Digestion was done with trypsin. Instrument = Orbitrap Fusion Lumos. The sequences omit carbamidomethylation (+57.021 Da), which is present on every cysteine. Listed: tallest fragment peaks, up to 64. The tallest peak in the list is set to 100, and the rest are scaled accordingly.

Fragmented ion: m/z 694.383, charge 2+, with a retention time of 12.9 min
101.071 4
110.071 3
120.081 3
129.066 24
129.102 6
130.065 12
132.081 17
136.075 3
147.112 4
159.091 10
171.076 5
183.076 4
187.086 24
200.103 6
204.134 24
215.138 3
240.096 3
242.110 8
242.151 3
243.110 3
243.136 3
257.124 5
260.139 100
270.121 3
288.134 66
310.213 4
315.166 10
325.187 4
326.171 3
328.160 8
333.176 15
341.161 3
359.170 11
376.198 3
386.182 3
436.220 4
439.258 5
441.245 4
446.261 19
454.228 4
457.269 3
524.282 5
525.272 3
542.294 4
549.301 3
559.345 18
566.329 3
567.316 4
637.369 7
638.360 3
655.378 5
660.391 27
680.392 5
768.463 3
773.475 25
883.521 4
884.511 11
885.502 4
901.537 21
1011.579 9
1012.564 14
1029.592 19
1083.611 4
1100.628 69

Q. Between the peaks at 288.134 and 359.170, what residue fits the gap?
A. The match is alanine (A): gap 71.036, residue mass 71.037.

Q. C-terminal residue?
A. K, lysine.

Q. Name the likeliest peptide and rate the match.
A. TWAQQLTLLEGK
ID confidence: very high

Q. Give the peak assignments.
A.
* 101.071 = immonium Q
* 129.102 = y1-H2O+
* 147.112 = y1+
* 159.091 = immonium W
* 200.103 = internal-AQ
* 204.134 = y2+
* 215.138 = internal-LT
* 242.151 = internal-QL
* 243.136 = internal-LE
* 257.124 = internal-QQ
* 260.139 = a2+
* 270.121 = b2-H2O+
* 288.134 = b2+
* 315.166 = y3-H2O+
* 328.160 = internal-AQQ
* 333.176 = y3+
* 341.161 = b3-H2O+
* 359.170 = b3+
* 386.182 = internal-WAQ
* 441.245 = internal-AQQL
* 446.261 = y4+
* 559.345 = y5+
* 660.391 = y6+
* 773.475 = y7+
* 883.521 = y8-H2O+
* 884.511 = y8-NH3+
* 901.537 = y8+
* 1011.579 = y9-H2O+
* 1012.564 = y9-NH3+
* 1029.592 = y9+
* 1083.611 = y10-NH3+
* 1100.628 = y10+

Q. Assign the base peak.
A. Peak at m/z 260.139, assigned a2+: the first 2 residues (TW), charge 1+, minus CO.

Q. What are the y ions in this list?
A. y1, y2, y3, y4, y5, y6, y7, y8, y9 and y10.